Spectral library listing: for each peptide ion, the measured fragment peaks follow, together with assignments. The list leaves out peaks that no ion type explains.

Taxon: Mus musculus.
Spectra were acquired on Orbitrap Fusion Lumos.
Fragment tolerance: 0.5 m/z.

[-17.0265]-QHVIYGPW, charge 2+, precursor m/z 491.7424
136.1 15 immonium Y
159.0 18 immonium W
205.1 15 y(1)
221.1 13 a(2)
231.1 4 b(2)-H2O
249.0 89 b(2)
302.1 39 y(2)
320.1 19 a(3)
348.0 100 b(3)
359.0 7 y(3)
461.2 38 b(4)
462.1 8 b(4) isotope
606.2 4 b(5)-H2O
624.1 10 b(5)
625.2 5 b(5) isotope
681.2 15 b(6)
682.1 5 b(6) isotope
Assignment confidence: probable